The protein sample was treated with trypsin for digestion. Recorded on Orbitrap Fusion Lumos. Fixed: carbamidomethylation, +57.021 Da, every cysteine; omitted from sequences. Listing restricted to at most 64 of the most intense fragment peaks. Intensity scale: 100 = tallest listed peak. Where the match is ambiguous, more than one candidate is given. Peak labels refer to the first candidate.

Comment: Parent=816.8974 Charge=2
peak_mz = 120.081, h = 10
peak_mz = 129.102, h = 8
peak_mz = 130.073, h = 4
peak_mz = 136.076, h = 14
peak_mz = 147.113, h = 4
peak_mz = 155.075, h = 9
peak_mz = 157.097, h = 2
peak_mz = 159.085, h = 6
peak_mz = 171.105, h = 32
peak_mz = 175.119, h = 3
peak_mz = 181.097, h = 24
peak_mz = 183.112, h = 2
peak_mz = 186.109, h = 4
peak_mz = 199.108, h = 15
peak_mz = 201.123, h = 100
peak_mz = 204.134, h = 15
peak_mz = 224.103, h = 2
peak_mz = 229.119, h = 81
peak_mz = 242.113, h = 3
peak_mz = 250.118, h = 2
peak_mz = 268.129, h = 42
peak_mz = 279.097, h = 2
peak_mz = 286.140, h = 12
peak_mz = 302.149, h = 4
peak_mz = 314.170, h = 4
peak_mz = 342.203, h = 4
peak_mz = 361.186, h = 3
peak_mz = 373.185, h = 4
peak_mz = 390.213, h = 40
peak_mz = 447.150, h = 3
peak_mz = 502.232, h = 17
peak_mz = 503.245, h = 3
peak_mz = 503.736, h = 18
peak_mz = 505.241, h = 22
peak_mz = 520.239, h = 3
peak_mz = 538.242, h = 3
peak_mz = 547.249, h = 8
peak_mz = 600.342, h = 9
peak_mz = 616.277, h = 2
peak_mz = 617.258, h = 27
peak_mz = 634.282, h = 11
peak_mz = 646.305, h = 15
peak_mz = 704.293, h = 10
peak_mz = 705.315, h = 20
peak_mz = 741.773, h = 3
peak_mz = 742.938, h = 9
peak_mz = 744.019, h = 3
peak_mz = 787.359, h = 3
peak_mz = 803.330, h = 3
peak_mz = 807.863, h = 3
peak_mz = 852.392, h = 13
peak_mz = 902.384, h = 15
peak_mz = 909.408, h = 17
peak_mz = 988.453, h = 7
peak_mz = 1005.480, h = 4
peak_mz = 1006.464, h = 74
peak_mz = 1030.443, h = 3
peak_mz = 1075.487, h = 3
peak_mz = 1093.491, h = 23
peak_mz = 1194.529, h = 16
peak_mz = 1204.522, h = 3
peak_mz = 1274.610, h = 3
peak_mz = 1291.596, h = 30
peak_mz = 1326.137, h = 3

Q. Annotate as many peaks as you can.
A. 120.081 -> imm(F), 129.102 -> y1-18, 147.113 -> y1, 181.097 -> int. PT-18, 199.108 -> int. PT, 201.123 -> a2, 204.134 -> y2, 224.103 -> int. SPG-18, 229.119 -> b2, 242.113 -> int. SPG, 268.129 -> int. PTS-18, 286.140 -> int. PTS, 302.149 -> int. PGF, 342.203 -> b3, 373.185 -> y3-17, 390.213 -> y3, 502.232 -> int. PGFAE, 503.736 -> y9^2+, 505.241 -> y4, 538.242 -> y10-18^2+, 547.249 -> y10^2+, 616.277 -> y5-18, 617.258 -> y5-17, 634.282 -> y5, 646.305 -> y12^2+, 705.315 -> y6, 852.392 -> y7, 909.408 -> y8, 988.453 -> y9-18, 1006.464 -> y9, 1075.487 -> y10-18, 1093.491 -> y10, 1194.529 -> y11, 1291.596 -> y12

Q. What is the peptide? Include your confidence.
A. DIIPTSPGFAEN[Deamidated]WGK (prob. 0.99)

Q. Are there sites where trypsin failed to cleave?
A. There are none.

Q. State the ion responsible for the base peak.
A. m/z 201.123 is labelled a2, which refers to the first 2 residues (DI), charge 1+, minus CO.

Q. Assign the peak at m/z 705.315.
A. The ion at m/z 705.315 is y6, corresponding to the last 6 residues (AENWGK), charge 1+.

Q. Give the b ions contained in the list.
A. b2 and b3.